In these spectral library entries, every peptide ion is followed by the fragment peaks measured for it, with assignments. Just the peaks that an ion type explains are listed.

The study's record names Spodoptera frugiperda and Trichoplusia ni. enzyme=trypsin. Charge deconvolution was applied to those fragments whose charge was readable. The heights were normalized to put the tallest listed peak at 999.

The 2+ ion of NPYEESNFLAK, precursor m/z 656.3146
120.081 73 imm(F)
129.102 103 y1-H2O
130.086 44 y1-NH3
136.076 286 imm(Y)
147.113 168 y1
184.108 135 a2
195.077 105 b2-NH3
200.139 44 y2-H2O
212.102 110 b2
218.150 232 y2
233.128 204 int PY-CO
261.123 89 int PY
265.118 62 int YE-CO
293.113 59 int YE
313.116 42 int ESN-H2O
331.126 23 int ESN
331.233 129 y3
349.150 57 int SNF
357.155 81 b3-H2O
358.138 195 b3-NH3
375.164 161 b3
390.167 70 int PYE
478.191 25 int ESNF
478.304 62 y4
487.184 39 b4-NH3
519.209 22 int PYEE
592.345 71 y5
679.379 295 y6
790.409 87 y7-H2O
791.389 69 y7-NH3
808.420 677 y7
919.457 212 y8-H2O
937.463 999 y8
963.388 35 b8-H2O
981.397 46 b8
1082.518 46 y9-H2O
1083.505 37 y9-NH3
1100.527 590 y9
1197.581 321 y10
Posterior probability: 99%

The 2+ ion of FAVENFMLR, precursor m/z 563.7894
120.081 471 imm(F)
175.119 136 y1
191.118 412 a2
219.113 433 b2
419.246 45 y3
566.312 114 y4
680.355 369 y5
809.399 775 y6
908.468 999 y7
979.501 272 y8
Posterior probability: 99%

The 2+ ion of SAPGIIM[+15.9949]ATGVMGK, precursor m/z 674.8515
127.087 19 int PG-CO
129.103 38 y1-H2O
130.087 13 y1-NH3
131.082 49 a2
147.113 31 y1
155.082 147 int PG
159.077 31 b2
186.124 21 y2-H2O
204.135 117 y2
261.128 11 int IM[+15.9949]
268.166 181 int PGI
295.140 21 b4-H2O
313.151 34 b4
335.175 112 y3
381.252 41 int PGII
398.241 17 a5
408.224 16 b5-H2O
426.236 16 b5
491.264 60 y5
528.286 27 int PGIIM[+15.9949]
586.812 20 y12-H2O^2+
592.314 63 y6
599.322 32 int PGIIM[+15.9949]A
631.337 11 y13^2+
663.352 120 y7
739.384 15 b8-H2O
746.388 118 y8-CH4SO
757.391 34 b8
810.387 201 y8
859.471 155 y9-CH4SO
923.472 310 y9
972.563 24 y10-CH4SO
1029.576 78 y11-CH4SO
1036.557 50 y10
1093.575 124 y11
1126.631 147 y12-CH4SO
1190.629 999 y12
Posterior probability: 99%

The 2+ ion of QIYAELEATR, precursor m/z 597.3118
136.076 209 imm(Y)
175.119 40 y1
201.087 32 int AE
207.113 34 int YA-CO
214.155 261 a2
224.140 92 b2-H2O
225.121 17 b2-NH3
235.108 34 int YA
242.150 66 b2
259.141 15 y2-NH3
276.167 21 y2
347.204 89 y3
364.152 44 int YAE
387.203 30 b3-H2O
388.187 123 b3-NH3
405.216 17 b3
458.238 18 b4-H2O
459.225 55 b4-NH3
587.286 18 b5-H2O
589.331 259 y5
700.361 49 b6-H2O
718.374 311 b6
771.400 15 y7-H2O
789.411 429 y7
829.407 16 b7-H2O
935.450 14 y8-NH3
952.475 999 y8
1065.557 51 y9
Posterior probability: 99%